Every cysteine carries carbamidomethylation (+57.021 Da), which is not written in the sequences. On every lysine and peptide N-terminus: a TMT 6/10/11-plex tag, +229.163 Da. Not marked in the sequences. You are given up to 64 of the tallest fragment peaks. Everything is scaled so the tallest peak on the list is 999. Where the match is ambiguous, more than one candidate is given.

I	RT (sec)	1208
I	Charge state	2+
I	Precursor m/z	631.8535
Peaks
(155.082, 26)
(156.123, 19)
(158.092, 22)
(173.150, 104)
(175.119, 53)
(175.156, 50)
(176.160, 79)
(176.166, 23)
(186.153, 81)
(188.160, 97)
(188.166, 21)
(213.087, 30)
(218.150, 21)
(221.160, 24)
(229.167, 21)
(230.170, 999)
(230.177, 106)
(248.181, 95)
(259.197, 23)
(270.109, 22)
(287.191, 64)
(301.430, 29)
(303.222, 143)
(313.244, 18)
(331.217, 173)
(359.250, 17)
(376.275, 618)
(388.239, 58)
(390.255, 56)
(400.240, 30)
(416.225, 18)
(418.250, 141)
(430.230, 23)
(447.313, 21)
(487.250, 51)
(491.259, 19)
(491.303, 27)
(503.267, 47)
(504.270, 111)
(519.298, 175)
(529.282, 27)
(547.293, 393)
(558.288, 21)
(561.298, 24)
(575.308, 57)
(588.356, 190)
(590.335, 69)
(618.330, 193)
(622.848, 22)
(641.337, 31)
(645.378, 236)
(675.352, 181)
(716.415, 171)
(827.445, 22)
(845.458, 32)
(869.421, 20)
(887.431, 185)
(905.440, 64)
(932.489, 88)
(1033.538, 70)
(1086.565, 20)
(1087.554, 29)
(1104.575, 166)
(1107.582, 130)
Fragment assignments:
  376.275 y1+
  491.303 y2+
  588.356 y3+
  645.378 y4+
  716.415 y5+
  845.458 y6+
  932.489 y7+
  331.217 b1+
  418.250 b2+
  547.293 b3+
  618.330 b4+
  675.352 b5+
  887.431 b7+
  359.250 y1-NH3+
  827.445 y6-H2O+
  400.240 b2-H2O+
  529.282 b3-H2O+
  869.421 b7-H2O+
  303.222 a1+
  390.255 a2+
  519.298 a3+
  590.335 a4+
  622.848 prec-H2O++
  155.082 int(GP)
  213.087 int(PD)
  270.109 int(GPD)
  230.170 cleaved tag
First choice: TSEAGPDK [99%]
Chemical formula: C48[13C]8H93N11[15N]2O19 | Calculated monoisotopic mass: 1261.6920 Da | Bond coverage: 7 of 7 | Species: Mus musculus | Observed mass: 1261.692 Da | Stretches of unproven order: none

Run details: The sample was sourced from Mus musculus. Conditions of this sample: run type: fraction series; material: hippocampus; time: 12 months of age; extract: RIPA-insoluble fraction (8 M urea, 2% SDS); tmt mix: wild type and N40K transgenic; fraction: 25. Enzymatic digestion was performed using trypsin. The peptide ions were fragmented by HCD; the mass spectrometer was Q Exactive HF.